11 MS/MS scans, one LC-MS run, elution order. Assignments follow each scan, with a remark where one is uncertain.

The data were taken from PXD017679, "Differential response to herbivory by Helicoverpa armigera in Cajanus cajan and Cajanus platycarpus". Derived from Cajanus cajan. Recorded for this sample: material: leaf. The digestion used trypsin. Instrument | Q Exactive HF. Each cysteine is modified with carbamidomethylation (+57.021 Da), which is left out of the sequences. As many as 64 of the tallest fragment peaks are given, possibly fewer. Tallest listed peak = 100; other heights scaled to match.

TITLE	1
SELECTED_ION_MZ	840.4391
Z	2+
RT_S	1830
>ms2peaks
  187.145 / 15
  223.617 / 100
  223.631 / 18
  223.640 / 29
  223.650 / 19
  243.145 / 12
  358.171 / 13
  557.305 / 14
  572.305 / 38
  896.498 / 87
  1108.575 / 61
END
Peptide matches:
- TLNKDPDPKNPVEGR | tentative
Identified fragments: y8 = 896.50, y10 = 1108.58, b5 = 572.31, a2 = 187.15, y5 = 557.31, internal NKD = 358.17, internal NK = 243.15

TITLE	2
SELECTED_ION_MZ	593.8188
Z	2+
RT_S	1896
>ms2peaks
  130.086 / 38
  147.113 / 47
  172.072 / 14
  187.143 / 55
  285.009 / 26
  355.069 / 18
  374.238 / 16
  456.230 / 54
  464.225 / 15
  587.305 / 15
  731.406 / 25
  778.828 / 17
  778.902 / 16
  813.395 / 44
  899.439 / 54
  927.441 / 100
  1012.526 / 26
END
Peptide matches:
- GNQRPPYNLK | fairly confident
PTMs: none
Theoretical neutral mass: 1185.6255 Da
Bond coverage: 5 of 9
Identified fragments: b8 = 927.44, b4 = 456.23, y1 = 147.11, b7 = 813.40, y1-NH3 = 130.09, y6 = 731.41, y3 = 374.24, b8++ = 464.23, b2 = 172.07

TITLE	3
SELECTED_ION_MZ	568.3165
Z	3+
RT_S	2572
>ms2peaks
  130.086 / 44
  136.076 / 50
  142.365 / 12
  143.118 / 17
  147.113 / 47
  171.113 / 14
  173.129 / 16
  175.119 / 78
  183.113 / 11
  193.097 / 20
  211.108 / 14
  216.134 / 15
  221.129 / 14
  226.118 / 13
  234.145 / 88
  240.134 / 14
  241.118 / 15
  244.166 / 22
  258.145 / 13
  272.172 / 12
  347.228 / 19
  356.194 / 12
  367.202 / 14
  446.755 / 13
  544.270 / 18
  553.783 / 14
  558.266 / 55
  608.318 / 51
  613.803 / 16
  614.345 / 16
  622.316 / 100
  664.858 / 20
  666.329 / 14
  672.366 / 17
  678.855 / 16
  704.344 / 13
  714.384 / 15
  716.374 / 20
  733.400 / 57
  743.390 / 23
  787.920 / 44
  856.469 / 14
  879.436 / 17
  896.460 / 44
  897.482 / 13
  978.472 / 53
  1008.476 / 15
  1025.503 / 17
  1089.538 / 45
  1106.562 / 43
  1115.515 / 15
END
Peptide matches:
- KFERPVYGEHLISK | leaning
Identified fragments: b10++ = 622.32, y2 = 234.15, Y immonium = 136.08, y1 = 147.11, b9-NH3 = 1089.54, y1-NH3 = 130.09, y13++ = 787.92, b9 = 1106.56, y3 = 347.23, b11++ = 678.86, b10-NH3++ = 613.80, y12++ = 714.38, y2-H2O = 216.13, b9++ = 553.78

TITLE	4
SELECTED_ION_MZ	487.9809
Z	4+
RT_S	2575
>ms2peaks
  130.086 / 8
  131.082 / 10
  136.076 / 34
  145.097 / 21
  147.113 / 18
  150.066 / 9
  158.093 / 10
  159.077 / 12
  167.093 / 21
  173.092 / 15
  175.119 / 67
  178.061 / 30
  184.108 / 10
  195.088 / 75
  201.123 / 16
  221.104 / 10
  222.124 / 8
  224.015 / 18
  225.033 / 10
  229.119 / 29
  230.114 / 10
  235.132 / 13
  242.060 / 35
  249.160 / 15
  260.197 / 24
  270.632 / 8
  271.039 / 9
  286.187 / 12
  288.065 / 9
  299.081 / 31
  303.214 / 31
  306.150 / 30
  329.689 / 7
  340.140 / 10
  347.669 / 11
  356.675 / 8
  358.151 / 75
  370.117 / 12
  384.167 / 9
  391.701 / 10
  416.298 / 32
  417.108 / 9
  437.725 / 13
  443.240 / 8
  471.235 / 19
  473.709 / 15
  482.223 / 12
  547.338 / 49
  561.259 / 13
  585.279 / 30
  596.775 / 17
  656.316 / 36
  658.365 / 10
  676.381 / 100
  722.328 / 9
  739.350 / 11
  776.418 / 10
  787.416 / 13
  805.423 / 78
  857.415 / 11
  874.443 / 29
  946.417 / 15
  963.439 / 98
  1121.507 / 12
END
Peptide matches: no confident match
Some peaks fit a peptide that may have been co-isolated: GHYLNATAGTCEEMIKR/4 at m/z 488.48, with y1 = 175.12, b2 = 195.09, y2 = 303.21, b3 = 358.15, y3 = 416.30, b4 = 471.24, y4 = 547.34, b5 = 585.28, b6 = 656.32, y5 = 676.38, y6 = 805.42

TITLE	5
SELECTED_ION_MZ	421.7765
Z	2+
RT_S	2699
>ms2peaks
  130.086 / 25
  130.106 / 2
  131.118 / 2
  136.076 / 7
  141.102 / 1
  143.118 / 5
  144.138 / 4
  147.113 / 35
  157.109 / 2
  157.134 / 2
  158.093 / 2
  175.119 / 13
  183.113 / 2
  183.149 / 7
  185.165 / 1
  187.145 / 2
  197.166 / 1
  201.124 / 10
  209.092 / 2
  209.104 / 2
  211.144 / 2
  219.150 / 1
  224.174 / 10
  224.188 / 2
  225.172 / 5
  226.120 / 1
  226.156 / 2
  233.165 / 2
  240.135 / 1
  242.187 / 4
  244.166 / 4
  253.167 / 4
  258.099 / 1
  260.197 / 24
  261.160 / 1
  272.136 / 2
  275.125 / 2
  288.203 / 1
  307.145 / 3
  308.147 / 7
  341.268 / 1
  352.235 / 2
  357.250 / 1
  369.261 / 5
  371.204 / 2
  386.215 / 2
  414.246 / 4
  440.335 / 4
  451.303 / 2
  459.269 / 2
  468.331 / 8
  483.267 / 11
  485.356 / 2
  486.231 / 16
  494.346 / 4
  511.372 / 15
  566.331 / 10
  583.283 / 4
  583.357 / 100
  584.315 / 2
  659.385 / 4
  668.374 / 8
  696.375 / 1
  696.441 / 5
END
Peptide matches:
- RLVVDLK | tentative
Identified fragments: b5 = 583.36, y1 = 147.11, y1-NH3 = 130.09, y2 = 260.20, b5-NH3 = 566.33, b4 = 468.33, b3 = 369.26, b6 = 696.44, a4 = 440.34, y2-H2O = 242.19, b2-NH3 = 253.17, b4-NH3++ = 226.16, b4-NH3 = 451.30, b3-NH3 = 352.24, a3 = 341.27

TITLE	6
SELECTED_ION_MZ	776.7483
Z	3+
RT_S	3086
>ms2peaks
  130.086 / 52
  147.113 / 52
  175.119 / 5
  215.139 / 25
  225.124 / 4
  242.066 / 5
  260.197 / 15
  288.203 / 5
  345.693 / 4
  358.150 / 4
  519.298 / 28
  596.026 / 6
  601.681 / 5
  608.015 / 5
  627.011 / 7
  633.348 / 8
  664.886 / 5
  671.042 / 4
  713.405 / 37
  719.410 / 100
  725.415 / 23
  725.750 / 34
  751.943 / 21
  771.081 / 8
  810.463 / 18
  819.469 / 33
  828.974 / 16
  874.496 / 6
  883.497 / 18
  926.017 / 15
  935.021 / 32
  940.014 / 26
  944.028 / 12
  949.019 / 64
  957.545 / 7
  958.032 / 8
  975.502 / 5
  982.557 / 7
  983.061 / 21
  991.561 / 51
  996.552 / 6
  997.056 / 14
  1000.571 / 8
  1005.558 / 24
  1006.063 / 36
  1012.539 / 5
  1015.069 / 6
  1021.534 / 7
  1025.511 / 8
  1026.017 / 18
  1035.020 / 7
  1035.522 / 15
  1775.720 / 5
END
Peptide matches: not identified

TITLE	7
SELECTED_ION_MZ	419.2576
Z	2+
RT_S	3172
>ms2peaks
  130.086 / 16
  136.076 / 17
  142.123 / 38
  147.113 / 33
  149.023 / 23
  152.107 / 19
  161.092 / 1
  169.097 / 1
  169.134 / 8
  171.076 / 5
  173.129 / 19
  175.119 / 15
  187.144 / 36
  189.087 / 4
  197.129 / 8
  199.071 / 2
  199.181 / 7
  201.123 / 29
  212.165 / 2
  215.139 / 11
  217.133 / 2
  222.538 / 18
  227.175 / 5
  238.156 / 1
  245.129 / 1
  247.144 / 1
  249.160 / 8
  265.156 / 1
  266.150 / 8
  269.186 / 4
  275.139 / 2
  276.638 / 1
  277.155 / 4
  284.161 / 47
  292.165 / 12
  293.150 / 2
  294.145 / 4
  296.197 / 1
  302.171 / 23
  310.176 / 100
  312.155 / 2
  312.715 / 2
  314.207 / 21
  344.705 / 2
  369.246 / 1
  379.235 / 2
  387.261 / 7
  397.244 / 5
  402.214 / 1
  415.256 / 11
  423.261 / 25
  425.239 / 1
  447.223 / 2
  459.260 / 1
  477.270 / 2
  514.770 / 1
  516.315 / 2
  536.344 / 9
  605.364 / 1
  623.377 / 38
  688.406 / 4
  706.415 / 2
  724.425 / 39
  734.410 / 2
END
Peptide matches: no reliable match

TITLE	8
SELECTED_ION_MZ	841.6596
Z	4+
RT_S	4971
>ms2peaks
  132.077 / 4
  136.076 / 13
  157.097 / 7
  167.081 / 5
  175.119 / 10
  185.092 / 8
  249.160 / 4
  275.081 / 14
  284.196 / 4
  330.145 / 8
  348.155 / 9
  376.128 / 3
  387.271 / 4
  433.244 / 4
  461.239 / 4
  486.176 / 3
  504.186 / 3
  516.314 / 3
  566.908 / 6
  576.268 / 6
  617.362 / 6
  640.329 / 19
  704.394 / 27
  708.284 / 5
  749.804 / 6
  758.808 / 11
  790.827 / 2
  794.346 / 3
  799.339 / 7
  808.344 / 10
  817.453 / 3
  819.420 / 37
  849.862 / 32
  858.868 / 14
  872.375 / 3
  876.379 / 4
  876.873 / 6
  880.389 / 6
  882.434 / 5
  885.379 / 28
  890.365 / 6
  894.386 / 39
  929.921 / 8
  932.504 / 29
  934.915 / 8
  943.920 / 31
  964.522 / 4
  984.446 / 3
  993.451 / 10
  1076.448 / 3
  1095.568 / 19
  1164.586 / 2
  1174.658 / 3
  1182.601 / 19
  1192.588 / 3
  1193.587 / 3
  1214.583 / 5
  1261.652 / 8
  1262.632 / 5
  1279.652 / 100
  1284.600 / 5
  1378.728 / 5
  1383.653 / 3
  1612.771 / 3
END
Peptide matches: none found

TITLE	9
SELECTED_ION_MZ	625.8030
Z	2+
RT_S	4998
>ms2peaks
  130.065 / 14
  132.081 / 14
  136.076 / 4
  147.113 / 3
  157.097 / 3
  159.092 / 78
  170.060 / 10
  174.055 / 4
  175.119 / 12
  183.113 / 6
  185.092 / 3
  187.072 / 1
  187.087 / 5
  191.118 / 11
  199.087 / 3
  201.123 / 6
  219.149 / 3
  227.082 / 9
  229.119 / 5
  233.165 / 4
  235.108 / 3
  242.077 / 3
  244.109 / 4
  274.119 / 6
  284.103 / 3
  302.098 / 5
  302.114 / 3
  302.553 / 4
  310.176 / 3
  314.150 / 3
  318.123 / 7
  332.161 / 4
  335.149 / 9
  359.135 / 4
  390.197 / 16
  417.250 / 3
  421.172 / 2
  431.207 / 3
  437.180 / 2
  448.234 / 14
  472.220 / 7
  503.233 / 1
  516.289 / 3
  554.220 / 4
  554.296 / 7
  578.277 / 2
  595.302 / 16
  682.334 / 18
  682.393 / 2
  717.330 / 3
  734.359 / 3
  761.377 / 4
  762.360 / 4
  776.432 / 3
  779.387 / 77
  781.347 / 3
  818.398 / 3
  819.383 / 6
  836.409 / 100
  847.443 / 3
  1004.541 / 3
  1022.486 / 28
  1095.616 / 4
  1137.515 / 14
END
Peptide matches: no confident match

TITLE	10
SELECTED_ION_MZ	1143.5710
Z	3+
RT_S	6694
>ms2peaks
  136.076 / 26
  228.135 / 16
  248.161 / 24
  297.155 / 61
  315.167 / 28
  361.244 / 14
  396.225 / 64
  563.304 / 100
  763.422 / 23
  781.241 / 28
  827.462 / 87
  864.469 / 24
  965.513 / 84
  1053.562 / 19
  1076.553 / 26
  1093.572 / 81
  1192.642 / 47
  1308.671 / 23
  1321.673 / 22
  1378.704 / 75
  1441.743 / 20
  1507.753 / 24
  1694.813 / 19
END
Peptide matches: no peptide assigned

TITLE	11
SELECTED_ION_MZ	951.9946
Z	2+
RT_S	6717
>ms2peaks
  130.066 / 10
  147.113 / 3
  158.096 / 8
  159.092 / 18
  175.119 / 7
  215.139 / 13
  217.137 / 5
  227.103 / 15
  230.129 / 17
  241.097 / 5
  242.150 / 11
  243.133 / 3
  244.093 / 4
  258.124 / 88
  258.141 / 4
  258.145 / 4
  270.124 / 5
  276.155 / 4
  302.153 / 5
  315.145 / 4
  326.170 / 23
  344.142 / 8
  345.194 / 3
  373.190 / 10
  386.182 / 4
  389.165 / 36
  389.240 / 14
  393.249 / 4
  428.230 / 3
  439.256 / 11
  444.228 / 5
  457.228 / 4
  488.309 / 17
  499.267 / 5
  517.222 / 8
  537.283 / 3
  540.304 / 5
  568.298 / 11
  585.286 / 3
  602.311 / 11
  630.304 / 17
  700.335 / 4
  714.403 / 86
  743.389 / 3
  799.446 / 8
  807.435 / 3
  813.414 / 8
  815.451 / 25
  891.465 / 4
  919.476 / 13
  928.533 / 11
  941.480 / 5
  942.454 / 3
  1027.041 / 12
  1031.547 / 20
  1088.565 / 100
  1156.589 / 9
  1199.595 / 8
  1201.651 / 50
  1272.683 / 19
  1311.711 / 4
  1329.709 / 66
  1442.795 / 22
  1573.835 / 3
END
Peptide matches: no peptide assigned